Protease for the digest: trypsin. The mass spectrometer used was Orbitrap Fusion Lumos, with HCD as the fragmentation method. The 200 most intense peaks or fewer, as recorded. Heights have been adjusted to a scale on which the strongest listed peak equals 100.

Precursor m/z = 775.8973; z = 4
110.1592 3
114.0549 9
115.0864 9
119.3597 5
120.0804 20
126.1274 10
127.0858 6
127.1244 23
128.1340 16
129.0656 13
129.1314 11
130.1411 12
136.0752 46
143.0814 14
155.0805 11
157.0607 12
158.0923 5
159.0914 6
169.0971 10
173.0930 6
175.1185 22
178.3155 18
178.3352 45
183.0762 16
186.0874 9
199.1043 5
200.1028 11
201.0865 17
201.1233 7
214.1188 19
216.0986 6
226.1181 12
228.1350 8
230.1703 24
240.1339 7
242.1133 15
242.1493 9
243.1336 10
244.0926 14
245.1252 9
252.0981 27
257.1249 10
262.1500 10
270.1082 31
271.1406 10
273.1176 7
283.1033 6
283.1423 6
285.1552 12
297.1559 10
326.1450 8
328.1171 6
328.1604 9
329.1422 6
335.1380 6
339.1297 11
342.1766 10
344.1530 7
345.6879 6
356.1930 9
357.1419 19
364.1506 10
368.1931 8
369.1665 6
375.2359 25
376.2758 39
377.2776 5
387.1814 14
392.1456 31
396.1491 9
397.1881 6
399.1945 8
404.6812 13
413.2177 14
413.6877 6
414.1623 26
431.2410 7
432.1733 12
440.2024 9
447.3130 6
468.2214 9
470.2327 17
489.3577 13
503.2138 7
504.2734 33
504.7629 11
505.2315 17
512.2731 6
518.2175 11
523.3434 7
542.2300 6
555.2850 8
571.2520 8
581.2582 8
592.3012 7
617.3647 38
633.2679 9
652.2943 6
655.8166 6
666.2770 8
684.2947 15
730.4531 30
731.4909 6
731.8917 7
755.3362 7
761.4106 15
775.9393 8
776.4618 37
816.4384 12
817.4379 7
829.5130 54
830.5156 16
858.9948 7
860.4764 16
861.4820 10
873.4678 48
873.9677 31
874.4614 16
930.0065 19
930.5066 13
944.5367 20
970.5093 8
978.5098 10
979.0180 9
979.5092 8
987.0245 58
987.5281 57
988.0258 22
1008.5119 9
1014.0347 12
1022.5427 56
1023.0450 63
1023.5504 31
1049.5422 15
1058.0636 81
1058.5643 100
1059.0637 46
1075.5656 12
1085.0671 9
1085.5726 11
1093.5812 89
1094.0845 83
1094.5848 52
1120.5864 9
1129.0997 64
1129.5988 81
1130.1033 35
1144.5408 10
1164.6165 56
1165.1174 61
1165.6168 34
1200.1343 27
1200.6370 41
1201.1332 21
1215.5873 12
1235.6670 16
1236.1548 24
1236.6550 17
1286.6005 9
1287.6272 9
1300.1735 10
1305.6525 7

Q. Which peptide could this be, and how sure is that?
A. {"[+42.0106]-ASSSGAGAAAAAAAANLNAVRETMDVLLEISR": "99%"}

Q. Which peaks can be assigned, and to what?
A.
* 1058.5643 = y19^2+ 13C
* 1093.5812 = y20^2+
* 1094.0845 = y20^2+ 13C
* 1058.0636 = y19^2+
* 1129.5988 = y21^2+ 13C
* 1129.0997 = y21^2+
* 1023.0450 = y18^2+ 13C
* 1165.1174 = y22^2+ 13C
* 987.0245 = y17^2+
* 987.5281 = y17^2+ 13C
* 1164.6165 = y22^2+
* 1022.5427 = y18^2+
* 829.5130 = y7
* 1094.5848 = y20^2+ 13C2
* 873.4678 = y15^2+
* 1059.0637 = y19^2+ 13C2
* 1200.6370 = y23^2+ 13C
* 617.3647 = y5
* 1130.1033 = y21^2+ 13C2
* 1165.6168 = y22^2+ 13C2
* 504.2734 = y4
* 270.1082 = b3-H2O
* 873.9677 = y15^2+ 13C
* 1023.5504 = y18^2+ 13C2
* 730.4531 = y6
* 1200.1343 = y23^2+
* 414.1623 = b5-H2O
* 375.2359 = y3
* 127.1244 = reporter
* 988.0258 = y17^2+ 13C2
* 175.1185 = y1
* 1201.1332 = y23^2+ 13C2
* 944.5367 = y8
* 357.1419 = b4-H2O
* 930.0065 = y16^2+
* 214.1188 = internal AAA
* 201.0865 = b2
* 183.0762 = b2-H2O
* 1235.6670 = y24^2+
* 830.5156 = y7 13C
* 128.1340 = reporter
* 874.4614 = y15^2+ 13C2
* 684.2947 = b9-H2O
* 1049.5422 = y19-NH3^2+
* 143.0814 = internal AA
* 930.5066 = y16^2+ 13C
* 129.0656 = internal GA
* 1014.0347 = y18-NH3^2+
* 1075.5656 = y9
* 130.1411 = reporter
* 285.1552 = internal NAV
* 816.4384 = y14^2+
* 432.1733 = b5
* 1085.5726 = y20-NH3^2+ 13C
* 200.1028 = internal AGA
* 129.1314 = reporter
* 262.1500 = y2
* 257.1249 = internal AAN
* 271.1406 = internal AGAA
* 342.1766 = internal NLN
* 978.5098 = y17-NH3^2+
* 243.1336 = internal LE
* 126.1274 = reporter
* 114.0549 = b1
* 1085.0671 = y20-NH3^2+
* 115.0864 = internal AA-CO
* 186.0874 = internal AN
* 245.1252 = y2-NH3
* 328.1604 = internal AAAN
* 1120.5864 = y21-NH3^2+
* 979.0180 = y17-NH3^2+ 13C
* 228.1350 = internal NL
* 503.2138 = b6
* 201.1233 = internal IS
* 755.3362 = b10-H2O
* 1305.6525 = y11
* 273.1176 = internal SGAG
* 216.0986 = internal SGA
* 173.0930 = a2
* 158.0923 = y1-NH3

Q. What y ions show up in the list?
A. y1, y2, y3, y4, y5, y6, y7, y8, y9, y11, y14, y15, y16, y17, y18, y19, y20, y21, y22, y23 and y24.

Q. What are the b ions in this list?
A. b1, b2, b5 and b6.

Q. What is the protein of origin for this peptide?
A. Mitotic-spindle organizing protein 1 (MZT1, Q08AG7), residues 2 to 33.